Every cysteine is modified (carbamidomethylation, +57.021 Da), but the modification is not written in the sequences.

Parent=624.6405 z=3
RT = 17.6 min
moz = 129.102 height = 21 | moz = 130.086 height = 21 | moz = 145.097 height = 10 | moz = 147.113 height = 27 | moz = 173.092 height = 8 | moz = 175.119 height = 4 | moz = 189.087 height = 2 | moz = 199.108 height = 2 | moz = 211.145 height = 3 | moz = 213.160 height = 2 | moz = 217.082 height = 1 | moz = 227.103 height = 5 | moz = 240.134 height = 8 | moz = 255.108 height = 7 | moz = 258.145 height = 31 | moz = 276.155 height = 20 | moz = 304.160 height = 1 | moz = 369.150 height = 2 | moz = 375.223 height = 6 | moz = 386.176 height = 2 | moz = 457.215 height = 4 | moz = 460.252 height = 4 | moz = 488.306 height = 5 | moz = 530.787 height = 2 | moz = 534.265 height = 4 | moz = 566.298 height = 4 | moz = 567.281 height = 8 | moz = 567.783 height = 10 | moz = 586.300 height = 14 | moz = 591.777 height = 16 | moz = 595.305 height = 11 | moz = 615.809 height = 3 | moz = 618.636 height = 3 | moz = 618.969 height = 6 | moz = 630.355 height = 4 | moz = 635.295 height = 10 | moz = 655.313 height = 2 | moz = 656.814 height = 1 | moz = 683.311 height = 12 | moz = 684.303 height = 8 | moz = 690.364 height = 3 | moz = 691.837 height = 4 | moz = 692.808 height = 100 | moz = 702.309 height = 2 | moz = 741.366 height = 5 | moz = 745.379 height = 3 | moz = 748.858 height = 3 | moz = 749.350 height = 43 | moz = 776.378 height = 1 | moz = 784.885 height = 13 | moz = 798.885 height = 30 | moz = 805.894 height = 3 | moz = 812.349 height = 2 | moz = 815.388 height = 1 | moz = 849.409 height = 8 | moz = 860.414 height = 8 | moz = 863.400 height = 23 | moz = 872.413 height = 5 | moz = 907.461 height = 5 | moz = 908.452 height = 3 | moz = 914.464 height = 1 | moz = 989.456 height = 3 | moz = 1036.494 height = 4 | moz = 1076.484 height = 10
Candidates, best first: {"DRNAPEERVDSDIVEK": "99%"}
Modified residues: none
Chemical formula: C76H126N24O31
Intensity explained: 73%
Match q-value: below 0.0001
Observed mass: 1870.900 Da
Order not fixed by the main ion series: R2-N3, P5-E6, R8-V9
Peaks accounted for: b12++ 692.808, b13++ 749.350, y2-H2O 258.145, b14++ 798.885, y1 147.113, b15++ 863.400, y1-H2O 129.102, y1-NH3 130.086, y2 276.155, b10++ 591.777, y15+++ 586.300, b6 683.311, y10++ 595.305, b11++ 635.295, b2-NH3 255.108, prec-NH3+++ 618.969, y3 375.223, y4 488.306, internal PE 227.103, b4 457.215, b9++ 534.265, prec-H2O+++ 618.636, y6 690.364, b7 812.349, internal PE-CO 199.108, b3 386.176, a6 655.313, internal IV 213.160, y9++ 530.787, b3-NH3 369.150

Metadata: The sample under study is from Caulobacter vibrioides. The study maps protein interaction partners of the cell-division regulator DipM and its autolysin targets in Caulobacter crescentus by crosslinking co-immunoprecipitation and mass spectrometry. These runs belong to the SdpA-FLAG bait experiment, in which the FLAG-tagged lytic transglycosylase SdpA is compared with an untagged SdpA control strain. Conditions of this sample: strain: NA1000 derivative; material: cells; extract: anti-FLAG co-immunoprecipitation after formaldehyde crosslinking. Proteolysis: trypsin. Instrument: Q Exactive Plus, HCD.